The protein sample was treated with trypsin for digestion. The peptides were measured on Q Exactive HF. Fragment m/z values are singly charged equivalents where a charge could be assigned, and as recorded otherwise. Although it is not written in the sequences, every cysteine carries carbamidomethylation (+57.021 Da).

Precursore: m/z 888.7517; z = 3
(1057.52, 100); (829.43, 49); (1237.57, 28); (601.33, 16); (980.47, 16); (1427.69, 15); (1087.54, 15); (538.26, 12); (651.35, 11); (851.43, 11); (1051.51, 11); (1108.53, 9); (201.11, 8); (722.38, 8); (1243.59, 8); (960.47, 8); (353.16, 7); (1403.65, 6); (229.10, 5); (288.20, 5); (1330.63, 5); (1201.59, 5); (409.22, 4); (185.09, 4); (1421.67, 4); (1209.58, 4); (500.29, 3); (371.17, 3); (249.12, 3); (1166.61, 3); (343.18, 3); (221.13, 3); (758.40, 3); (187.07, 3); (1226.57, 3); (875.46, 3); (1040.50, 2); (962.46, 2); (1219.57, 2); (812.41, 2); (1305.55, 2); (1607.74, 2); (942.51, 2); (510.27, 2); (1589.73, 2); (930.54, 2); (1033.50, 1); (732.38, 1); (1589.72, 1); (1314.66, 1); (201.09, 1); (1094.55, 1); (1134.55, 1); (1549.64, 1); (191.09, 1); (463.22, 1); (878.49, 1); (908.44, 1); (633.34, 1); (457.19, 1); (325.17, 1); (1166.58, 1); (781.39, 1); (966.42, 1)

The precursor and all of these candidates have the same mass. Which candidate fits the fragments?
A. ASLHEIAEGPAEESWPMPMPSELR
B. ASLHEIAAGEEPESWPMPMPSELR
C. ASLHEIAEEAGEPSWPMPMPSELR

Option C. Count of matched b and y ions: 16 for A, 15 for B and 19 for C.

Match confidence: very strong
Peak identities:
- PS internal, 185.09
- GE internal, 187.07
- AE internal, 201.09
- PM-CO internal, 201.11
- PM internal, 229.10
- y2, 288.20
- PSW-H2O internal, 353.16
- PSW internal, 371.17
- b4, 409.22
- PMPM internal, 457.19
- a5, 510.27
- b5, 538.26
- y5, 601.33
- b6-H2O, 633.34
- b6, 651.35
- b7, 722.38
- y6, 732.38
- y7-NH3, 812.41
- y7, 829.43
- b8, 851.43
- y8, 960.47
- b9-H2O, 962.46
- b9, 980.47
- b10-H2O, 1033.50
- y9-NH3, 1040.50
- b10, 1051.51
- y9, 1057.52
- b11, 1108.53
- a12, 1209.58
- b12-H2O, 1219.57
- y10-NH3, 1226.57
- b12, 1237.57
- y10, 1243.59
- y11, 1330.63
- b14-H2O, 1403.65
- y12, 1427.69
- b15-H2O, 1589.72
- b15, 1607.74